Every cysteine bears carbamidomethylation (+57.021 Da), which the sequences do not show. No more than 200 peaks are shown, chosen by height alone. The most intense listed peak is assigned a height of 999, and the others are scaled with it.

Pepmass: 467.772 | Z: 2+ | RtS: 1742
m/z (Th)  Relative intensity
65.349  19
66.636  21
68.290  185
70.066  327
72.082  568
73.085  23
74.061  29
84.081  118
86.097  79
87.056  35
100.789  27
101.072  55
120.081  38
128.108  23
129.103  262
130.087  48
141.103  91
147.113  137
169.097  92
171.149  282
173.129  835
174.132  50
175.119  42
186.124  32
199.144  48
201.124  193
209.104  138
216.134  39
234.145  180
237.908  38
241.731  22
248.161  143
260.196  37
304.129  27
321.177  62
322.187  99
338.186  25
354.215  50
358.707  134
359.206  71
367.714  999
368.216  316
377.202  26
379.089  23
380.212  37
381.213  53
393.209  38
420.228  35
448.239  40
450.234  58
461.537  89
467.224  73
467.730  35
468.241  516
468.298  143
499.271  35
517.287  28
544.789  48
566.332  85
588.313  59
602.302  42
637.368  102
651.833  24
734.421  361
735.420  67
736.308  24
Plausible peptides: {"TVPAGKYAK": "very high, 99%"}
Mods: none | Molecular formula: C43H71N11O12 | Backbone bonds with an ion: 5 of 8 | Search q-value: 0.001
Fragment ions: y1 (147.11), y3 (381.21), y5 (566.33), y6 (637.37), y7 (734.42), y7²⁺ (367.71), b2 (201.12), y1-H2O (129.10), y1-NH3 (130.09), a1 (74.06), a2 (173.13), int(PA-CO) (141.10), int(PA) (169.10), int(GK) (186.12), int(PAGK) (354.22), int(AGKY) (420.23), int(PAGKYA) (588.31), immonium P (70.07), immonium V (72.08), immonium K-NH3 (84.08), immonium V isotope (73.09), a2 isotope (174.13), y7²⁺ isotope (368.22), y7 isotope (735.42)

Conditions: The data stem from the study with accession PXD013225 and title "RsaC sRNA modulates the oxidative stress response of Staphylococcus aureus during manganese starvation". The material is from Staphylococcus aureus. Peptides were generated by digestion with trypsin.